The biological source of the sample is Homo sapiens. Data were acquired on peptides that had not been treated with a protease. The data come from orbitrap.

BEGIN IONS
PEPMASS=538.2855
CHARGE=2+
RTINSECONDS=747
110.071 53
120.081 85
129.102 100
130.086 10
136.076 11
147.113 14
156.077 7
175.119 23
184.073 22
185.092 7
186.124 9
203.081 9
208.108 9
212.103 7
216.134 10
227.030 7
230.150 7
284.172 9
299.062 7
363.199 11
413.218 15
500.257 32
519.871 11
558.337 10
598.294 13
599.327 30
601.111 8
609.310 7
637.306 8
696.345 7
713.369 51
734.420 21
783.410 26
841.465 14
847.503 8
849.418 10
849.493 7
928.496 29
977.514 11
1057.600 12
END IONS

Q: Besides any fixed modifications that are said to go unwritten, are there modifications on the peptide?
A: None to report.

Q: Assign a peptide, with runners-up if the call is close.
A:
#1 FSKNVHSTR, firm, 99%

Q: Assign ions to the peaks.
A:
110.071	H immonium
120.081	F immonium
175.119	y1
216.134	int. SK
363.199	b3
500.257	y4
599.327	y5
696.345	b6-NH3
713.369	b6
841.465	y7
928.496	y8

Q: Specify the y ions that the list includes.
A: y1, y4, y5, y7 and y8.

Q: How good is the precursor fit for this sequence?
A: The calculated m/z is 538.2858, so the error is -0.6 ppm.

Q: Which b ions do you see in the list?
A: b3 and b6.